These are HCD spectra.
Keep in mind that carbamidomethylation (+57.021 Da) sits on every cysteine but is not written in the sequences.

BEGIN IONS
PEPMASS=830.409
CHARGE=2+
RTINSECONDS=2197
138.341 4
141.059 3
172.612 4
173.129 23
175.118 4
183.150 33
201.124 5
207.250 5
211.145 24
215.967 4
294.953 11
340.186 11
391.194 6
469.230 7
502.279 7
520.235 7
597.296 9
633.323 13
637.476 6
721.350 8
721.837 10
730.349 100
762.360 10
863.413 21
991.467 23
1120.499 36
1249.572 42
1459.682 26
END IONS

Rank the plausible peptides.
TVPLEEQTELESER (0.99)

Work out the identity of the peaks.
173.129 [a2]; 175.118 [y1]; 183.150 [int. PL-CO]; 201.124 [b2]; 211.145 [int. PL]; 340.186 [int. PLE]; 391.194 [y3]; 469.230 [int. PLEE]; 520.235 [y4]; 633.323 [y5]; 721.350 [y12-H2O^2]; 721.837 [y12-NH3^2]; 730.349 [y12^2]; 762.360 [y6]; 863.413 [y7]; 991.467 [y8]; 1120.499 [y9]; 1249.572 [y10]; 1459.682 [y12]

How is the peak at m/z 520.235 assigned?
At m/z 520.235: y4, corresponding to the last 4 residues (ESER), charge 1+.

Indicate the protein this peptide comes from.
Oxysterol-binding protein-related protein 5 (OSBPL5, Q9H0X9), residues 636 to 649.

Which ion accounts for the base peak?
The ion y12^2 gives the peak at m/z 730.349; it corresponds to the last 12 residues (PLEEQTELESER), charge 2+.